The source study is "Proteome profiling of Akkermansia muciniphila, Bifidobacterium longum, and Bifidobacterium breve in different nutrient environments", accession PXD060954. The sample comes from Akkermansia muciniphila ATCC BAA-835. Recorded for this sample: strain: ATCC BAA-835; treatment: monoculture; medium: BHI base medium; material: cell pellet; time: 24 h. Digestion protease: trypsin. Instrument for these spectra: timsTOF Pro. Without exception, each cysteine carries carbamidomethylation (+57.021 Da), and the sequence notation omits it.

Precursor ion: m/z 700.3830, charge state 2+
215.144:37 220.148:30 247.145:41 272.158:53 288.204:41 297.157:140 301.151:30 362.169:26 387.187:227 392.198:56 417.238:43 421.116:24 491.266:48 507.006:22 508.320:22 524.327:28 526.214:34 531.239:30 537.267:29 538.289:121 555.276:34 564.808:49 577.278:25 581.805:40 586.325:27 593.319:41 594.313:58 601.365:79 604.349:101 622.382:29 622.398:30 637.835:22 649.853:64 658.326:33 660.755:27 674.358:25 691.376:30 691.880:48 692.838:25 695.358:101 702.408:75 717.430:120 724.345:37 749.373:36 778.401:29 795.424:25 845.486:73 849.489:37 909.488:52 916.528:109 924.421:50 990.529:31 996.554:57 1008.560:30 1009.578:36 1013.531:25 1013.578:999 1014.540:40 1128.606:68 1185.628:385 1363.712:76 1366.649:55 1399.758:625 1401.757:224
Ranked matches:
1. TIGDPAQLLVNMK (firm)
Elemental formula: C61H106N16O19S | Calculated mass: 1398.7541 Da | Precursor error: -1.9 ppm | Share of listed intensity explained: 66% | Cleavages seen: 10 of 12 | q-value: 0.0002 | Protein: Uncharacterized protein (Amuc_1569, B2ULK3) | Protein positions: 88-100 | Species: Akkermansia muciniphila | Termini: one end was not made by the enzyme | Order not shown by the fragments: N11-K13
Assigned peaks:
y3: 392.198
y4: 491.266
y5: 604.349
y6: 717.430
y7: 845.486
y8: 916.528
y9: 1013.578
y10: 1128.606
y10^2: 564.808
y11: 1185.628
y11^2: 593.319
y12^2: 649.853
b3: 272.158
b4: 387.187
b6: 555.276
b9: 909.488
b10: 1008.560
y9-17: 996.554
b6-18: 537.267
b8-18: 778.401
p-18^2: 691.376
p-17^2: 691.880
p: 1399.758
PAQ internal: 297.157